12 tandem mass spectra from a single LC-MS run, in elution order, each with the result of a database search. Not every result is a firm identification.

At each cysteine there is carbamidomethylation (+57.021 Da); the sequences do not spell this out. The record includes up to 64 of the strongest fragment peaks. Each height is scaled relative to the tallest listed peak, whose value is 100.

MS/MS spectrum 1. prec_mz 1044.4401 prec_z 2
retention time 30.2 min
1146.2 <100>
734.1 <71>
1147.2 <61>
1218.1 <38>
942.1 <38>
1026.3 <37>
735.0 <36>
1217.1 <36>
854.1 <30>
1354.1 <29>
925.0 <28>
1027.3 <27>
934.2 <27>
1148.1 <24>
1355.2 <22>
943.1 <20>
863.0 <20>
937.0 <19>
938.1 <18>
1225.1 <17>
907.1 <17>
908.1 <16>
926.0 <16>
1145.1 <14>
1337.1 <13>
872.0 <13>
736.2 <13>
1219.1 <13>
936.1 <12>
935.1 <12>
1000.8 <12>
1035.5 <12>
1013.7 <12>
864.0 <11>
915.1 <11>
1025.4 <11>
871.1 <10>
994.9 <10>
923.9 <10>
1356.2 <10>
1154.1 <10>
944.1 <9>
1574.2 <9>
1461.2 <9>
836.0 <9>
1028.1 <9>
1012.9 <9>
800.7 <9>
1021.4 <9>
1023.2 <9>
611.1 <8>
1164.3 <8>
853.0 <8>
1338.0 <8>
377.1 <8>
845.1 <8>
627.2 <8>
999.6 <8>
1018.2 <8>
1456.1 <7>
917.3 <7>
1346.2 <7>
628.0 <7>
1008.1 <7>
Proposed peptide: SPAEENNEAPN[+0.9840]AEPMETEK
Reliability: 95%
Ion assignments: {"1146.2": "y10", "734.1": "y6", "1147.2": "y10 M+1", "942.1": "b9", "735.0": "y6 M+1", "1217.1": "y11", "854.1": "b8-NH3", "1354.1": "b13", "925.0": "b9-NH3", "934.2": "y8", "1355.2": "b13 M+1", "943.1": "b9 M+1", "863.0": "y7", "1225.1": "b12", "926.0": "b9-NH3 M+1", "1337.1": "b13-NH3", "935.1": "y8 M+1", "1000.8": "y18++", "864.0": "y7 M+1", "871.1": "b8", "1154.1": "b11", "1574.2": "y14", "611.1": "b6-NH3", "853.0": "b8-H2O", "1338.0": "b13-NH3 M+1", "377.1": "y3", "845.1": "y7-H2O", "1346.2": "y12"}

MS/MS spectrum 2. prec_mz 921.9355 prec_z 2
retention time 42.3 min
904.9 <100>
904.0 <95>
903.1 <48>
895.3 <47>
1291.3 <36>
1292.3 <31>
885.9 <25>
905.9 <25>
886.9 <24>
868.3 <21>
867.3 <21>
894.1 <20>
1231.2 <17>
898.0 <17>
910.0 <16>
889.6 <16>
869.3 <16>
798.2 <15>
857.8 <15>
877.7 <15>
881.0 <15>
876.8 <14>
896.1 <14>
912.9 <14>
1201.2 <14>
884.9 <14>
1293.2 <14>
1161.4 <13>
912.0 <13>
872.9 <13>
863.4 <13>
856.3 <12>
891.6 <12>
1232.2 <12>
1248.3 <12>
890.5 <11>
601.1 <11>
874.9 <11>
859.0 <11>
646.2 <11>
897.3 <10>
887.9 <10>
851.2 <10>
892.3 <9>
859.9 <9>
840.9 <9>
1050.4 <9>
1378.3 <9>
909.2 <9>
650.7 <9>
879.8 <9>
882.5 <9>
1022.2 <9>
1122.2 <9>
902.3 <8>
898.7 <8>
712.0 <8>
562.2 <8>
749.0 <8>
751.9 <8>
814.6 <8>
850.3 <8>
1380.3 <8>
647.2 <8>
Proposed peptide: VFGCSPGSTEATTLEASK selected as M+1
Reliability: 50%
Ion assignments: {"1291.3": "y13", "1292.3": "y13 M+1", "1050.4": "y10", "1022.2": "b10"}

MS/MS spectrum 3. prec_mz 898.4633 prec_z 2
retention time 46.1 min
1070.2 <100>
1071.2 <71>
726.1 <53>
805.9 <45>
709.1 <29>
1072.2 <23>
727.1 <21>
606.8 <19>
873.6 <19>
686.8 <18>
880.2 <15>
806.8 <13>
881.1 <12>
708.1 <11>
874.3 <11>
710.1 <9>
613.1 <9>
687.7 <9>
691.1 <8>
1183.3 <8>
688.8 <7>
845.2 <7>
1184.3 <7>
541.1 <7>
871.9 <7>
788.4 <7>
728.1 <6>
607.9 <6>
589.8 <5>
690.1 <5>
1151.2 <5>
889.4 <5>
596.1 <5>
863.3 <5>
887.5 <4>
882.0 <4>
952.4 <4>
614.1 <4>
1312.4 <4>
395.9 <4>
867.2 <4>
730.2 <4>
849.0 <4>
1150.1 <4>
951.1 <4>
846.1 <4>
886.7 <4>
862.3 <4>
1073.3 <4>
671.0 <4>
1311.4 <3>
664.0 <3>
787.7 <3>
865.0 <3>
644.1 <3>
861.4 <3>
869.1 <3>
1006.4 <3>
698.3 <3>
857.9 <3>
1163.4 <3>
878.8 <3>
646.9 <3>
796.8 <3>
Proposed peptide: ANPTTGAIPQN[+0.9840]ELNNLK
Reliability: 30%
Close rivals: ANPTTGAIPQNELN[+0.9840]NLK 5%; ANPTTGAIPQNELNN[+0.9840]LK 5%; ANPTTGAIPQ[+0.9840]NELNNLK 5%
Ion assignments under the best match: {"1070.2": "y9", "1071.2": "y9 M+1", "726.1": "b8", "805.9": "y15++", "709.1": "b8-NH3", "727.1": "b8 M+1", "708.1": "b8-H2O", "710.1": "b8-NH3 M+1", "613.1": "b7", "1183.3": "y10", "845.2": "y7", "1184.3": "y10 M+1", "596.1": "b7-NH3", "614.1": "b7 M+1", "730.2": "y6", "951.1": "b10", "846.1": "y7 M+1", "1311.4": "y12"}

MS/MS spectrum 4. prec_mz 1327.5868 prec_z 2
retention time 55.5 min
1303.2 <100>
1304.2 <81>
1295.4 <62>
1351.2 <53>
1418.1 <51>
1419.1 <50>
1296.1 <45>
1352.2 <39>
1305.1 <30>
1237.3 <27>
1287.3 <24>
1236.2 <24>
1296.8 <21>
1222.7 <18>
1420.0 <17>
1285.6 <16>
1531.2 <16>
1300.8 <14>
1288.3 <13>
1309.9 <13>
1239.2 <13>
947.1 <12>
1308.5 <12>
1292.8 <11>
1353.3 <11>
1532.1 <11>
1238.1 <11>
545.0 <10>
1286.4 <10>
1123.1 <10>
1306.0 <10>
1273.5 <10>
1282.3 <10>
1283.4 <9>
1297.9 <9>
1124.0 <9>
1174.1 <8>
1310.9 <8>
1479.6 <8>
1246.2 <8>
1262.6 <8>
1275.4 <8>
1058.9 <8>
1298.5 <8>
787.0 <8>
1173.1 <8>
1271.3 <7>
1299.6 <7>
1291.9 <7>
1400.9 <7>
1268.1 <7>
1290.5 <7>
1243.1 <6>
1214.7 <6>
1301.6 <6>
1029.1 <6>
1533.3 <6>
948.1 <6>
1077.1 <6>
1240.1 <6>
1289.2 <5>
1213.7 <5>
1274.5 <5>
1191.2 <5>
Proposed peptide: LPGYGM[+15.9949]CTNIIN[+0.9840]GGLECGGQGPDTR
Reliability: 30%
Ion assignments: {"1303.2": "y13", "1304.2": "y13 M+1", "1351.2": "b12", "1418.1": "y14", "1419.1": "y14 M+1", "1352.2": "b12 M+1", "1236.2": "b11", "1531.2": "y15", "947.1": "y9", "1532.1": "y15 M+1", "545.0": "y5", "1123.1": "b10", "1124.0": "b10 M+1", "1246.2": "y12", "787.0": "y8", "948.1": "y9 M+1"}

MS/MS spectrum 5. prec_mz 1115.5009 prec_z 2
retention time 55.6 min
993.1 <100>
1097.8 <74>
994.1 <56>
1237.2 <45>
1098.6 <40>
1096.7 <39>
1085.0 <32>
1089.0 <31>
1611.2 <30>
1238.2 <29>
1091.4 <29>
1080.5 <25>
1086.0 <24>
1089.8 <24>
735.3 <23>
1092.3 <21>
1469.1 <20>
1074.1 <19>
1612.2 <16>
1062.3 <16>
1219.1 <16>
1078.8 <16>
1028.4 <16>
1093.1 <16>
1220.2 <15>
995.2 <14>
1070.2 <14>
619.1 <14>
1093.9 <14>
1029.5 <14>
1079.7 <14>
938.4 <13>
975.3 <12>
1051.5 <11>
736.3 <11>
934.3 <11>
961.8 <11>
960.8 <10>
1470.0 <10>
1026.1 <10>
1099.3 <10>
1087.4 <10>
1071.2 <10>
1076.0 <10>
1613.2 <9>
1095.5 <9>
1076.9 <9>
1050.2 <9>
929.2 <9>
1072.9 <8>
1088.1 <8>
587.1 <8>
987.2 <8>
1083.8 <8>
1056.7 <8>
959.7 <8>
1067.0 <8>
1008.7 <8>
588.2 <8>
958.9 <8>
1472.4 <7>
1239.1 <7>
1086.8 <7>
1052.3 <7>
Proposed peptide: VDQYLPDGSYVPGNNN[+0.9840]SFDK
Reliability: 10%
Close rivals: VDQYLPDGSYVPGNN[+0.9840]NSFDK 10%; VDQYLPDGSYVPGN[+0.9840]NNSFDK 10%
Ion assignments under the best match: {"993.1": "y9", "994.1": "y9 M+1", "1237.2": "b11", "1611.2": "y15", "1238.2": "b11 M+1", "1612.2": "y15 M+1", "619.1": "b5", "975.3": "b9", "1056.7": "y19-H2O++", "1008.7": "y18++"}

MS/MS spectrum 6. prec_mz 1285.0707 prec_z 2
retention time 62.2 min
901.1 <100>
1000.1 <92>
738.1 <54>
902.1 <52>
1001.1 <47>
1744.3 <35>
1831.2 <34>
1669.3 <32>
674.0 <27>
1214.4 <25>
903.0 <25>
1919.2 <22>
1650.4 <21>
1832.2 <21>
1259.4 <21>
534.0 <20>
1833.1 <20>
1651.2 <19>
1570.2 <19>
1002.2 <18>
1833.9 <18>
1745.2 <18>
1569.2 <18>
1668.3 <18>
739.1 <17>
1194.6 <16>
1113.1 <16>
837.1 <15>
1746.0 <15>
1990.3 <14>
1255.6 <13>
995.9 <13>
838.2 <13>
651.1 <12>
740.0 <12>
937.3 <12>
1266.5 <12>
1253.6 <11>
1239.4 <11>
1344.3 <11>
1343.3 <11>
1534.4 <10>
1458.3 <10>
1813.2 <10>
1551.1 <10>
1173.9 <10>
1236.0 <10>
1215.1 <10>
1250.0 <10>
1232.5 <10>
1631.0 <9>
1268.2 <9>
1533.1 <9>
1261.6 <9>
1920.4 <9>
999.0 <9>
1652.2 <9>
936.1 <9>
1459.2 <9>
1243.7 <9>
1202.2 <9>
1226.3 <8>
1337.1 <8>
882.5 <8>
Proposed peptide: FATFIASSN[+0.9840]GNDETIVYGM[+15.9949]AQCR
Reliability: 55%
Close rivals: FATFIASSNGN[+0.9840]DETIVYGM[+15.9949]AQCR 40%
Ion assignments under the best match: {"901.1": "y7", "1000.1": "y8", "738.1": "y6 or b7", "902.1": "y7 M+1", "1001.1": "y8 M+1", "1744.3": "y15", "1214.4": "y10", "534.0": "y4", "1745.2": "y15 M+1", "1113.1": "y9", "651.1": "b6", "1344.3": "y11 M+1", "1343.3": "y11", "1458.3": "y12", "1459.2": "y12 M+1", "1226.3": "b12"}

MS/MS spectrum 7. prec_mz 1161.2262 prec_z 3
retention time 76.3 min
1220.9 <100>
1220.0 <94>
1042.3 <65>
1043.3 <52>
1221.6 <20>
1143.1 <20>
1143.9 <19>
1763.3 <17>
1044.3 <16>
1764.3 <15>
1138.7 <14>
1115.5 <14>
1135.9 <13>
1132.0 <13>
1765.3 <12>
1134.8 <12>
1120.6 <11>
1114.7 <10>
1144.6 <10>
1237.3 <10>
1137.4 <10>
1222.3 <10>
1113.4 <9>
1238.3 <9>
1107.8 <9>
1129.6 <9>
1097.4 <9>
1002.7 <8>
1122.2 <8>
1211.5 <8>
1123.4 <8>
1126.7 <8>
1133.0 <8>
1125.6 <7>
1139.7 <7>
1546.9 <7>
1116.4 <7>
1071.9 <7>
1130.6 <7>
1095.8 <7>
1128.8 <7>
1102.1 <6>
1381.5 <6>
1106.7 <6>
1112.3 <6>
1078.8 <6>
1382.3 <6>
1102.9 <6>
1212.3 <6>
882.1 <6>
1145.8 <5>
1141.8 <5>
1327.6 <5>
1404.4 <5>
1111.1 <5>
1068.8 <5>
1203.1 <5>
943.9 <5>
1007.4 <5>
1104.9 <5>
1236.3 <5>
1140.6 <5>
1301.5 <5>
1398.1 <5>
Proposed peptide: not identified

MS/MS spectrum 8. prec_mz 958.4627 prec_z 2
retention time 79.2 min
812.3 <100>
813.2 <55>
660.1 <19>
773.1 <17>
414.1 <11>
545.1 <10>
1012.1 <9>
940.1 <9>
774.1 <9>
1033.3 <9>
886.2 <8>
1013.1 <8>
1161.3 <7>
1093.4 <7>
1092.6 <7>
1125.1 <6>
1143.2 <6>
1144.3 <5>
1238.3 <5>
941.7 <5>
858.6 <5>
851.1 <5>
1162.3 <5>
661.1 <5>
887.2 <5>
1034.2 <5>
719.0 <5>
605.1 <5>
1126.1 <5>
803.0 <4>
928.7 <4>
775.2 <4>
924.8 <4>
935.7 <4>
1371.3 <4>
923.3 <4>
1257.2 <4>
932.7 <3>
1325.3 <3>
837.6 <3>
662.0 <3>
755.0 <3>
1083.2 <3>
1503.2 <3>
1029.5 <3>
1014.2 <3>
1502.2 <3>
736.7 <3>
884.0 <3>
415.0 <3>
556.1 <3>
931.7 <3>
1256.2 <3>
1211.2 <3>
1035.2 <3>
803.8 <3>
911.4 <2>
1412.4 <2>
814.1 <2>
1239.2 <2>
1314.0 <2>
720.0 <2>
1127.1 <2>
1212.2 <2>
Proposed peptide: EYPNSYQ[+0.9840]FIIDMPGLK
Reliability: 50%
Close rivals: EYPN[+0.9840]SYQFIIDMPGLK 35%
Ion assignments under the best match: {"812.3": "y14++", "660.1": "y6", "773.1": "y7", "414.1": "y4", "545.1": "y5", "1012.1": "b8-H2O", "774.1": "y7 M+1", "1033.3": "y9", "886.2": "y8", "1143.2": "b9", "1238.3": "b10-H2O", "661.1": "y6 M+1", "887.2": "y8 M+1", "1034.2": "y9 M+1", "415.0": "y4 M+1", "1412.4": "y12", "1239.2": "b10-H2O M+1"}

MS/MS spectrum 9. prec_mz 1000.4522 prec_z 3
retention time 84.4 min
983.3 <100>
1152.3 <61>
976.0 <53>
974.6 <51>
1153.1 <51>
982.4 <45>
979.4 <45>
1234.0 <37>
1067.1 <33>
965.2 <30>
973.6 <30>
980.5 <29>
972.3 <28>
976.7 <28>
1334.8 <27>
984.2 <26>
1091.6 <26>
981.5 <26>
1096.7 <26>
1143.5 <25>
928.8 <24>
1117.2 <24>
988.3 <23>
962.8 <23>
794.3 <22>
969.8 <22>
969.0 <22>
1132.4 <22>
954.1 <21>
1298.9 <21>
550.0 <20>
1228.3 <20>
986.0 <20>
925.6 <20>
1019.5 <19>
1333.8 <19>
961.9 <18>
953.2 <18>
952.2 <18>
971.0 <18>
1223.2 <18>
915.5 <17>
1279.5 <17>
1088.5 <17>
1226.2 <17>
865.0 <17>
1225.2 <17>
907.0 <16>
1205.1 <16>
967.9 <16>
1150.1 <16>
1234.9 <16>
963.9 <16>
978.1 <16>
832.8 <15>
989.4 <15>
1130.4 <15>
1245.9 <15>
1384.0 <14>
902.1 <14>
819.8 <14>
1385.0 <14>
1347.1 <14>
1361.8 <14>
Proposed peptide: TQQTAIDNFMVQELDGTQNEWGWCK
Reliability: 40%
Ion assignments: {"979.4": "y7", "980.5": "y7 M+1", "925.6": "y15++", "1019.5": "b9", "1347.1": "b23++"}

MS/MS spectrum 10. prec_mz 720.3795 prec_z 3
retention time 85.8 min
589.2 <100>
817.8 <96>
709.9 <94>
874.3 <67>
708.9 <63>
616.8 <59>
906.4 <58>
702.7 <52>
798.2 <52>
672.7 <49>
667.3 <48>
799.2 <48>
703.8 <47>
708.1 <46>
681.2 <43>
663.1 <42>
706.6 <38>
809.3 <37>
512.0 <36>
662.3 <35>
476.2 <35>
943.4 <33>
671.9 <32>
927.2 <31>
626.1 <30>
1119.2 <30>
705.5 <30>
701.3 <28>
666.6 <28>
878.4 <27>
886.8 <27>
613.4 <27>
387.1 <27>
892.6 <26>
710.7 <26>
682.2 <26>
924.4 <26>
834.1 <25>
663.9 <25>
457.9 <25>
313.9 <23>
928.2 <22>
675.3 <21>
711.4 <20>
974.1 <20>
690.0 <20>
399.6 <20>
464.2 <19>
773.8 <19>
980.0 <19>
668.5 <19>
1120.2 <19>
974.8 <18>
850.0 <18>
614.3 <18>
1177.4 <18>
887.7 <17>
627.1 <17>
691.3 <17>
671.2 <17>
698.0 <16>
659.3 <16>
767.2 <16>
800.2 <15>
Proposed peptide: ITYVEDIVEGLEN[+0.9840]GPAALVR
Reliability: 70%
Ion assignments: {"616.8": "b11++", "798.2": "y8", "681.2": "b12++", "663.1": "y13++", "943.4": "b18++", "927.2": "y9", "626.1": "y6", "1119.2": "b10", "886.8": "b17++", "387.1": "y3", "834.1": "b7", "457.9": "y4", "928.2": "y9 M+1", "399.6": "y8++", "464.2": "y9++", "1120.2": "b10 M+1", "767.2": "b14++"}

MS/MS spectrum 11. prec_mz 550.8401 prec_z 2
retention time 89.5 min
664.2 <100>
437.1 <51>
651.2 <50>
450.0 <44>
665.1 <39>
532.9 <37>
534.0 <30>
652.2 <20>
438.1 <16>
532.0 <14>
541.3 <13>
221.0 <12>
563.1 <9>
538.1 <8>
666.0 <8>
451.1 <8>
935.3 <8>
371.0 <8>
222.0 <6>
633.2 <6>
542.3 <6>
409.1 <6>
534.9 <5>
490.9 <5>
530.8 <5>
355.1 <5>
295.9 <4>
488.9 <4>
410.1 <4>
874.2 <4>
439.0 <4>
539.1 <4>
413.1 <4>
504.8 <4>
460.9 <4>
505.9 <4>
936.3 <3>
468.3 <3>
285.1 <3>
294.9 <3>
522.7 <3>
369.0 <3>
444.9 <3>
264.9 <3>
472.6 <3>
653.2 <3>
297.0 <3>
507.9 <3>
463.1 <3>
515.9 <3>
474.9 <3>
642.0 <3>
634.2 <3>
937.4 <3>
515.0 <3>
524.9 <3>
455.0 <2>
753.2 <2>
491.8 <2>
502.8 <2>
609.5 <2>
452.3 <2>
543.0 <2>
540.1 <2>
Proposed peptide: LLPITLGQVF
Reliability: 90%
Ion assignments: {"664.2": "y6", "437.1": "b4", "651.2": "b6", "450.0": "y4", "665.1": "y6 M+1", "652.2": "b6 M+1", "438.1": "b4 M+1", "563.1": "y5", "538.1": "b5", "451.1": "y4 M+1", "935.3": "b9", "633.2": "b6-H2O", "409.1": "a4", "874.2": "y8", "539.1": "b5 M+1", "936.3": "b9 M+1", "264.9": "y2", "634.2": "b6-H2O M+1"}

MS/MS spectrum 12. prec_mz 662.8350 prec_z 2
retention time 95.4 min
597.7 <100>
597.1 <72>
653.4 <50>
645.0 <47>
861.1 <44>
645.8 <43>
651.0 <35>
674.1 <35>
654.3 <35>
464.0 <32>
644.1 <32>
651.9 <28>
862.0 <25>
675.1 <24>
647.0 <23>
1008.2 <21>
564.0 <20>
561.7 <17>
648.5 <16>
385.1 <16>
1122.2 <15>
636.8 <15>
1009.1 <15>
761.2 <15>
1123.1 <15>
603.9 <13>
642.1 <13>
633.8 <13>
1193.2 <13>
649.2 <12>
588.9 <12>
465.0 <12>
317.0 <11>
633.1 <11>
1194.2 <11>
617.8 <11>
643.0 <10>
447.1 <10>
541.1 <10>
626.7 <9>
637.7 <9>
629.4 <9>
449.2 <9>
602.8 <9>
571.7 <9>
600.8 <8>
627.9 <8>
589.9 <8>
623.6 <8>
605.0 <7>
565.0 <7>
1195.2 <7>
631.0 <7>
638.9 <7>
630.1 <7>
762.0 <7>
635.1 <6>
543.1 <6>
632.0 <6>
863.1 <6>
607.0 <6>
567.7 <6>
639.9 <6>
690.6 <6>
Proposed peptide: LMGFDSPIFNAL
Reliability: 99%
Ion assignments: {"653.4": "p-H2O++", "861.1": "b8", "651.0": "b6", "674.1": "y6", "464.0": "y4", "862.0": "b8 M+1", "1008.2": "b9", "564.0": "b5", "1122.2": "b10", "1009.1": "b9 M+1", "761.2": "y7", "465.0": "y4 M+1", "317.0": "y3", "633.1": "b6-H2O", "447.1": "y4-NH3", "565.0": "b5 M+1", "762.0": "y7 M+1"}

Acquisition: Digestion protease: trypsin. Fragmentation mode: CID. Low-resolution MS/MS; allow 0.5 m/z on fragment masses.